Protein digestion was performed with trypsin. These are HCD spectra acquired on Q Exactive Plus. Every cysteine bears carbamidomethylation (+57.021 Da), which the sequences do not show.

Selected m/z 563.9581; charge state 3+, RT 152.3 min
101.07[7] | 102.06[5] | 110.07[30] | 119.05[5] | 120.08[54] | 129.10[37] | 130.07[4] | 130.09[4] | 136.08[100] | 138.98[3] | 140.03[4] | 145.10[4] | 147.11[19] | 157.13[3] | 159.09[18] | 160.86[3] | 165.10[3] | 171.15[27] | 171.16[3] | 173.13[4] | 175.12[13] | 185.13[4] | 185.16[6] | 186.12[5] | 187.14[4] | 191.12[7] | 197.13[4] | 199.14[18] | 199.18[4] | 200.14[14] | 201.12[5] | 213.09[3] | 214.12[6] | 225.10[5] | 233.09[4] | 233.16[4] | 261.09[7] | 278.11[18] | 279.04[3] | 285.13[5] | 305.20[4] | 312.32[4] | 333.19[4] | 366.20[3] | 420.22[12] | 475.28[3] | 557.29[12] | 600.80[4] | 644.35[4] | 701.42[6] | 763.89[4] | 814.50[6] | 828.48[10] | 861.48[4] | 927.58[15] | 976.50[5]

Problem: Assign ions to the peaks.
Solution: 147.11 (y1 +K), 333.19 (y2 +W), 420.22 (y3 +S), 861.48 (y7), 976.50 (y8 +D), 557.29 (y9 2+ +H), 600.80 (y10 2+ +S), 763.89 (y13 2+ +NVI), 278.11 (b2 +YN), 129.10 (y1-H2O), 130.09 (y1-NH3), 261.09 (b2-NH3), 173.13 (internal IS-CO), 186.12 (internal NV-CO), 201.12 (internal IS), 214.12 (internal NV), 225.10 (internal SH), 101.07 (Q immonium), 110.07 (H immonium), 136.08 (Y immonium), 159.09 (W immonium)

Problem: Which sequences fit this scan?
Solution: YNVISHDSIQISWK (confidence 0.99)

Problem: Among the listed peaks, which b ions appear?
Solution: b2.

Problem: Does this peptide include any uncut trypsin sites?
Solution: Count: 0.

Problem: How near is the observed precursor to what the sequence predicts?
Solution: Using the theoretical m/z of 563.9580, one obtains an error of +0.1 ppm.